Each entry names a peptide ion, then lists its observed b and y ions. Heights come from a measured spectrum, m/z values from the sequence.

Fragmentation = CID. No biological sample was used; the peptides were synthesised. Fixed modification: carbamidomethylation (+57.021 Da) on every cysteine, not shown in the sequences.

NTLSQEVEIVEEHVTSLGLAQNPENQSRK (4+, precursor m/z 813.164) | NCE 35
254.468 <1%> [y6 3+]
303.214 <1%> [y2]
329.182 <3%> [b3]
367.520 <1%> [y9 3+]
381.199 <1%> [y6 2+]
390.246 <1%> [y3]
391.199 <1%> [y10 3+]
416.214 <1%> [b4]
429.725 <1%> [y7 2+]
447.901 <1%> [y12 3+]
486.746 <1%> [y8 2+]
514.606 <1%> [y14 3+]
518.305 <1%> [y4]
544.273 <1%> [b5]
548.288 <1%> [y15 3+]
581.311 <1%> [y16 3+]
586.294 <1%> [y10 2+]
632.347 <1%> [y5]
642.836 <1%> [y11 2+]
673.315 <2%> [b6]
727.889 <2%> [y13 2+]
746.049 <7%> [y20 3+]
754.865 <4%> [b13 2+]
761.390 <1%> [y6]
771.405 <3%> [y14 2+]
772.384 <2%> [b7]
783.743 <2%> [y21 3+]
804.399 <30%> [b14 2+]
821.929 <5%> [y15 2+]
854.923 <1%> [b15 2+]
858.443 <2%> [y7]
871.463 <2%> [y16 2+]
898.439 <2%> [b16 2+]
902.795 <15%> [y24 3+]
939.993 <13%> [y17 2+]
954.981 <1%> [b17 2+]
972.486 <2%> [y8]
974.492 <100%> [y26 3+]
983.492 <1%> [b18 2+]
1004.514 <3%> [y18 2+]
1012.186 <65%> [y27 3+]
1014.510 <3%> [b9]
1040.034 <2%> [b19 2+]
1045.869 <2%> [y28 3+]
1069.035 <5%> [y19 2+]
1075.552 <1%> [b20 2+]
1100.544 <1%> [y9]
1113.579 <1%> [b10]
1139.582 <1%> [b21 2+]
1171.581 <1%> [y10]
1175.111 <2%> [y21 2+]
1196.603 <1%> [b22 2+]
1242.621 <1%> [b11]
1284.666 <1%> [y11]
1341.687 <1%> [y12]
1353.688 <1%> [y24 2+]
1366.672 <1%> [b25 2+]
1417.718 <1%> [y25 2+]
1430.702 <1%> [b26 2+]
1461.234 <1%> [y26 2+]
1508.723 <1%> [b13]
1517.776 <1%> [y27 2+]
1541.803 <1%> [y14]
1642.851 <1%> [y15]

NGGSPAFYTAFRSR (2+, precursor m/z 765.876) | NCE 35
229.093 <4%> [b3]
262.151 <11%> [y2]
316.125 <15%> [b4]
413.178 <4%> [b5]
418.252 <7%> [y3]
450.738 <8%> [y7 2+]
484.215 <6%> [b6]
524.272 <10%> [y8 2+]
559.791 <6%> [y9 2+]
565.320 <16%> [y4]
608.317 <96%> [y10 2+]
631.283 <7%> [b7]
635.304 <15%> [b12 2+]
636.358 <26%> [y5]
651.833 <26%> [y11 2+]
680.344 <48%> [y12 2+]
708.855 <53%> [y13 2+]
737.405 <100%> [y6]
794.347 <14%> [b8]
895.394 <9%> [b9]
900.469 <28%> [y7]
966.432 <4%> [b10]
1047.537 <8%> [y8]
1113.500 <3%> [b11]
1118.574 <5%> [y9]
1215.627 <17%> [y10]
1269.601 <19%> [b12]
1302.659 <4%> [y11]
1356.633 <16%> [b13]
1359.680 <2%> [y12]
1416.702 <1%> [y13]

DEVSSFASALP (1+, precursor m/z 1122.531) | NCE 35
344.145 <1%> [b3]
387.224 <1%> [y4]
431.177 <1%> [b4]
458.261 <1%> [y5]
518.209 <1%> [b5]
605.329 <1%> [y6]
665.278 <1%> [b6]
692.361 <1%> [y7]
736.315 <2%> [b7]
779.393 <2%> [y8]
823.347 <1%> [b8]
878.462 <1%> [y9]
894.384 <15%> [b9]
1007.468 <100%> [b10]
1007.504 <100%> [y10]

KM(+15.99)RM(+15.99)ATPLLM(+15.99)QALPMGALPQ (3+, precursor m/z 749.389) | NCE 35
216.623 <1%> [b3 2+]
244.129 <7%> [y2]
276.138 <1%> [b2]
325.659 <1%> [b5 2+]
357.213 <1%> [y3]
376.183 <1%> [b6 2+]
428.250 <1%> [y4]
432.239 <1%> [b3]
481.252 <1%> [b8 2+]
485.272 <1%> [y5]
537.794 <1%> [b9 2+]
611.311 <1%> [b10 2+]
616.312 <1%> [y6]
650.311 <1%> [b5]
675.341 <1%> [b11 2+]
710.859 <1%> [b12 2+]
713.365 <2%> [y7]
767.401 <3%> [b13 2+]
815.927 <1%> [b14 2+]
826.449 <1%> [y8]
848.412 <1%> [b7]
897.486 <1%> [y9]
909.958 <1%> [b16 2+]
945.477 <6%> [b17 2+]
961.496 <1%> [b8]
986.015 <1%> [y18 2+]
1002.019 <100%> [b18 2+]
1025.545 <1%> [y10]
1050.545 <1%> [b19 2+]
1059.533 <1%> [y19 2+]
1074.580 <1%> [b9]
1172.580 <1%> [y11]
1221.615 <1%> [b10]
1285.664 <1%> [y12]
1349.674 <1%> [b11]
1398.748 <1%> [y13]
1495.801 <1%> [y14]

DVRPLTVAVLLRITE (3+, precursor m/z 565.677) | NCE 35
186.106 <1%> [b3 2+]
215.103 <1%> [b2]
234.632 <1%> [b4 2+]
249.108 <6%> [y2]
291.174 <1%> [b5 2+]
316.192 <1%> [y5 2+]
341.698 <1%> [b6 2+]
362.192 <2%> [y3]
371.204 <1%> [b3]
372.734 <2%> [y6 2+]
391.232 <1%> [b7 2+]
422.269 <2%> [y7 2+]
426.751 <9%> [b8 2+]
457.787 <1%> [y8 2+]
468.257 <1%> [b4]
476.285 <21%> [b9 2+]
507.321 <5%> [y9 2+]
518.293 <12%> [y4]
532.827 <20%> [b10 2+]
557.845 <1%> [y10 2+]
581.341 <1%> [b5]
589.369 <14%> [b11 2+]
614.387 <1%> [y11 2+]
631.377 <18%> [y5]
662.914 <1%> [y12 2+]
667.419 <9%> [b12 2+]
682.388 <1%> [b6]
723.961 <46%> [b13 2+]
744.461 <6%> [y6]
774.485 <100%> [b14 2+]
781.457 <2%> [b7]
790.498 <1%> [y14 2+]
843.530 <3%> [y7]
852.494 <3%> [b8]
914.567 <1%> [y8]
951.562 <4%> [b9]
1064.646 <1%> [b10]

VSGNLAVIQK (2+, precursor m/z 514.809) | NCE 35
147.113 <2%> [y1]
187.108 <17%> [b2]
244.129 <1%> [b3]
275.171 <14%> [y2]
336.226 <1%> [y6 2+]
358.172 <10%> [b4]
388.255 <55%> [y3]
393.248 <1%> [y7 2+]
421.758 <6%> [y8 2+]
465.274 <16%> [y9 2+]
471.256 <27%> [b5]
487.324 <46%> [y4]
542.293 <16%> [b6]
558.361 <100%> [y5]
641.362 <20%> [b7]
671.445 <26%> [y6]
754.446 <10%> [b8]
785.488 <11%> [y7]
842.509 <87%> [y8]
882.504 <18%> [b9]
929.541 <31%> [y9]

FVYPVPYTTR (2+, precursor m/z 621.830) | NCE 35
175.119 <1%> [y1]
247.144 <16%> [b2]
276.167 <1%> [y2]
319.169 <1%> [y5 2+]
368.703 <1%> [y6 2+]
377.214 <1%> [y3]
410.207 <20%> [b3]
417.229 <5%> [y7 2+]
498.761 <89%> [y8 2+]
507.260 <1%> [b4]
540.278 <1%> [y4]
548.295 <1%> [y9 2+]
606.329 <5%> [b5]
637.330 <20%> [y5]
703.381 <1%> [b6]
736.399 <3%> [y6]
833.452 <100%> [y7]
866.445 <1%> [b7]
967.492 <1%> [b8]
996.515 <20%> [y8]
1068.540 <1%> [b9]
1095.583 <1%> [y9]

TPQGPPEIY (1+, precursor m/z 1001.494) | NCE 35
295.165 <1%> [y2]
327.166 <1%> [b3]
384.188 <1%> [b4]
424.208 <1%> [y3]
481.241 <3%> [b5]
521.261 <6%> [y4]
578.293 <2%> [b6]
618.313 <100%> [y5]
675.335 <31%> [y6]
707.336 <22%> [b7]
803.393 <31%> [y7]
820.420 <90%> [b8]
900.446 <10%> [y8]